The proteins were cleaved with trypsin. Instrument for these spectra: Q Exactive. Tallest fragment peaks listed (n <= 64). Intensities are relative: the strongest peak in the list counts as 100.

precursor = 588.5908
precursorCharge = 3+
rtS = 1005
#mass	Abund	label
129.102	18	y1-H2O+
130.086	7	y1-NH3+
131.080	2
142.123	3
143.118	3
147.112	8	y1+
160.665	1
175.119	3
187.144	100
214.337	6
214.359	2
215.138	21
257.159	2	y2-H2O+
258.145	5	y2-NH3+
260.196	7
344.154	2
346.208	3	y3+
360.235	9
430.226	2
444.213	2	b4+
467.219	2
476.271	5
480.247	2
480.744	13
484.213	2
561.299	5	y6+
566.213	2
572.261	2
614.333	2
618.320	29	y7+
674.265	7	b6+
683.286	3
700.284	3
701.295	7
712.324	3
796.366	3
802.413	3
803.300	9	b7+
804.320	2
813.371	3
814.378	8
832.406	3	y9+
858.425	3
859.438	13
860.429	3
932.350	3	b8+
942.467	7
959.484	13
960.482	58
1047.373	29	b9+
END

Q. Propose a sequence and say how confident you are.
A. KGEEDDEEDVGGSAAQK
Posterior probability: 99%

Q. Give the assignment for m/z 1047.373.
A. The annotation at m/z 1047.373 is b9+, which stands for the first 9 residues (KGEEDDEED), charge 1+.